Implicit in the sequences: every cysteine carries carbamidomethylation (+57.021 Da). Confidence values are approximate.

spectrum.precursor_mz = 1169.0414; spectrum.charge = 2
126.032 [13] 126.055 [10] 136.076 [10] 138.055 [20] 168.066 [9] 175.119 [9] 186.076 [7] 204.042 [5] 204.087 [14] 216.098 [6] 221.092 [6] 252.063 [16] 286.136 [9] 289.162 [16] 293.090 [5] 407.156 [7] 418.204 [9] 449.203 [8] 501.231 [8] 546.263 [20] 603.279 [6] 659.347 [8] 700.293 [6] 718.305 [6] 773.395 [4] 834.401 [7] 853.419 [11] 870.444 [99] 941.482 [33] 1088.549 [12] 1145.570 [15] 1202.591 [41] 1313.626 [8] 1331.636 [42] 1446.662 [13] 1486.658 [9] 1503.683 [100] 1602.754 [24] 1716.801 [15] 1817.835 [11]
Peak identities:
y1+ +R: 175.12
y2+ +N: 289.16
y3+ +E: 418.20
y4+ +Q: 546.26
y5+ +I: 659.35
y6+ +N: 773.40
y7+ +P: 870.44
y8+ +A: 941.48
y9+ +F: 1088.55
y10+ +G: 1145.57
y11+ +G: 1202.59
y12+ +E: 1331.64
y13+ +D: 1446.66
y14+ +G: 1503.68
y15+ +V: 1602.75
y16+ +N: 1716.80
y17+ +T: 1817.84
b2+ +YG: 221.09
b4+ +ID: 449.20
b8+: 834.40
y7-NH3+: 853.42
y12-H2O+: 1313.63
y14-NH3+: 1486.66
b6-H2O+: 603.28
b7-NH3+: 718.31
int(TN): 216.10
Y immonium: 136.08
Candidates:
* YGIDATNVGDEGGFAPNIQENR | 0.99
Molecular formula: C99H149N29O37; Theoretical neutral mass: 2336.0669 Da; Intensity explained: 81%; Bonds covered: 19 of 21; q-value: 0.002; Measured neutral mass: 2336.068 Da; Residues whose order the peaks leave open: Y1-G2, I3-D4

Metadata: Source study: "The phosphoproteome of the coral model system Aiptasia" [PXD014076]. Material from Exaiptasia diaphana was analysed. Sample details: material: whole anemones; extract: TiO2 phosphopeptide enrichment after high pH fractionation. The sample was digested using trypsin. Processing: isotope clusters collapsed and converted to charge 1; other peaks left as measured.